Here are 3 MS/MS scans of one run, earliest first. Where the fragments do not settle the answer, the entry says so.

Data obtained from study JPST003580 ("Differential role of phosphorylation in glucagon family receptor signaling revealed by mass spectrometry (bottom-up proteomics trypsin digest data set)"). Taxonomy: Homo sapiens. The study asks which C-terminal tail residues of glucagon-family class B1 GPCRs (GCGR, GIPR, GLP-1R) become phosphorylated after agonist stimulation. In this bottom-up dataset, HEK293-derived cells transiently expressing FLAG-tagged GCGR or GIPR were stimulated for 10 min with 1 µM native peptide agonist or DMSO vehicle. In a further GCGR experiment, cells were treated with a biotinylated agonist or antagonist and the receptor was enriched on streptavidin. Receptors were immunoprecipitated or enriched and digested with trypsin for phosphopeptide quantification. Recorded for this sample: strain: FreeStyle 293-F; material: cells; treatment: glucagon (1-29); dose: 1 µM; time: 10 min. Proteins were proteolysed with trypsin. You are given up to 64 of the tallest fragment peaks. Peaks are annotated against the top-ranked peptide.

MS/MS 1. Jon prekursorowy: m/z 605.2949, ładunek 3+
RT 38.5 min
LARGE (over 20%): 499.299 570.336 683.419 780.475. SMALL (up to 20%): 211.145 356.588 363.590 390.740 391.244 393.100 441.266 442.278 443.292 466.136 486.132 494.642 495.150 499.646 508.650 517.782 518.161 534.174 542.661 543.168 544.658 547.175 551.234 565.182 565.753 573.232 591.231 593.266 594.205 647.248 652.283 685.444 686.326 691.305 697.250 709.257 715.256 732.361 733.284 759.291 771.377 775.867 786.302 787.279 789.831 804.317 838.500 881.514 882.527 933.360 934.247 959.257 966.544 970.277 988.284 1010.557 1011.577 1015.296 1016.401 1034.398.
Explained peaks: 211.145 = internal-PL; 390.740 = y8^2; 441.266 = y9^2; 442.278 = y4; 499.299 = y5; 570.336 = y6; 683.419 = y7; 715.256 = b8-H2O; 733.284 = b8; 780.475 = y8; 786.302 = b9-H2O; 787.279 = b9-NH3; 804.317 = b9; 881.514 = y9; 933.360 = b10; 1010.557 = y10; 1016.401 = b11-H2O; 1034.398 = b11
Top candidate: [Carbamidomethyl]-GGGSQDSSAETPLAGGLPR 35%; alternatively anything else 65%
Neutral mass: 1812.863 Da

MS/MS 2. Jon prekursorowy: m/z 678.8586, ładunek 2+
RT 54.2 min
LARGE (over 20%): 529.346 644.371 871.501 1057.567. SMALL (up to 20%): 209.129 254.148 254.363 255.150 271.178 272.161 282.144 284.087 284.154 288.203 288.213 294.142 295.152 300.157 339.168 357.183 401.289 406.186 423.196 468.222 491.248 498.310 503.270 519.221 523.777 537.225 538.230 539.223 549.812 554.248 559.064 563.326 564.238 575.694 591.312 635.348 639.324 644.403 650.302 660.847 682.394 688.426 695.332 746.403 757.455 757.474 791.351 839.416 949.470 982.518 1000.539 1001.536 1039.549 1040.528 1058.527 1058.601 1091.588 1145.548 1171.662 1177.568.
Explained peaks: 271.178 = y2-NH3; 272.161 = a2; 282.144 = b2-H2O; 288.203 = y2; 300.157 = b2; 339.168 = b3-H2O; 357.183 = b3; 401.289 = y3; 529.346 = y4; 644.371 = y5; 695.332 = b6-H2O; 757.455 = y6; 871.501 = y7; 982.518 = y8-H2O; 1000.539 = y8; 1001.536 = y8 isotope; 1039.549 = y9-H2O; 1040.528 = y9-NH3; 1057.567 = y9
Top candidate: [Carbamidomethyl]-ELGENLDQILR 55%; alternatively E[Carbamidomethyl]LGENLDQILR 10%; alternatively anything else 35%
Too few site-determining ions to place the modification firmly.
Neutral mass: 1355.703 Da

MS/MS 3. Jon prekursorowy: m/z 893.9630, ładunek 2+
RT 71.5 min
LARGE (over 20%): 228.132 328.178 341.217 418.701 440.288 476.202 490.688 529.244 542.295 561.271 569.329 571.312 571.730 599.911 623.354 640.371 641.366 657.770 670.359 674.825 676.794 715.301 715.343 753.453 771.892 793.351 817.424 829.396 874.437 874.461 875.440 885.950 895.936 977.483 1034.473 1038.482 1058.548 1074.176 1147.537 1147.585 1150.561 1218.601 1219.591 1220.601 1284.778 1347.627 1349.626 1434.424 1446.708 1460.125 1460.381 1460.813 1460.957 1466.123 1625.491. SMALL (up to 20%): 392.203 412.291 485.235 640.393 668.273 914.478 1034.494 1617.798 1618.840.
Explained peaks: 228.132 = b2; 341.217 = b3; 412.291 = a4; 440.288 = b4; 542.295 = y4; 569.329 = b5; 640.371 = b6; 670.359 = y5; 715.343 = y12-NH3^2; 753.453 = b7; 771.892 = y13-NH3^2; 817.424 = y6; 874.437 = y7; 875.440 = y7 isotope; 1034.473 = y8; 1218.601 = y10; 1347.627 = y11; 1446.708 = y12
Top candidate: [Carbamidomethyl]-IGLVEALC[Carbamidomethyl]GFQFTFK 75%; alternatively anything else 25%
Neutral mass: 1785.911 Da